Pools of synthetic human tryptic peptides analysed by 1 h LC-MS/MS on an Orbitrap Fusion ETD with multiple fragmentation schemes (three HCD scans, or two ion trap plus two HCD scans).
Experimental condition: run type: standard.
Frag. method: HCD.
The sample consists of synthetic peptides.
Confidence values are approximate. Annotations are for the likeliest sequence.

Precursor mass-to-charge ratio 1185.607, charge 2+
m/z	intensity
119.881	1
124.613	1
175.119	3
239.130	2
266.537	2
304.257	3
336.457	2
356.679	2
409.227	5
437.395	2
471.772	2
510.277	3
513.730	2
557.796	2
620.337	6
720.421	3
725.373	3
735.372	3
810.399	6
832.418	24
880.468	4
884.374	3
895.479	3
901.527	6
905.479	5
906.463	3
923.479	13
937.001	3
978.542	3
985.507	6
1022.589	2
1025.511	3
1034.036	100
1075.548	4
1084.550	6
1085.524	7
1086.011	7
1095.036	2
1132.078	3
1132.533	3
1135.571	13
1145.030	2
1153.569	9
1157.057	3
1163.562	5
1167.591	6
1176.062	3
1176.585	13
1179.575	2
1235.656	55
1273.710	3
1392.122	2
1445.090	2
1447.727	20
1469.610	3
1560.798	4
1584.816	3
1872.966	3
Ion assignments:
* 175.119 = y1
* 409.227 = y3
* 510.277 = y4
* 620.337 = internal PPPSQI
* 720.421 = y6
* 810.399 = b8
* 905.479 = b9-H2O
* 906.463 = b9-NH3
* 923.479 = b9
* 937.001 = y17++
* 985.507 = y18++
* 1025.511 = y19-NH3++
* 1034.036 = y19++
* 1075.548 = y20-H2O++
* 1084.550 = y20++
* 1135.571 = b11
* 1176.585 = precursor-H2O++
* 1235.656 = y11
* 1447.727 = y13
* 1560.798 = y14
* 1872.966 = y17
Proposed peptide: TTTPPPSQIPDPPFSSPITPHR
How sure: confident
PTMs: none
Theoretical neutral mass: 2369.2016 Da
Order taken from the database: P6-Q8, P10-D11, P12-S16, P17-I18, P20-H21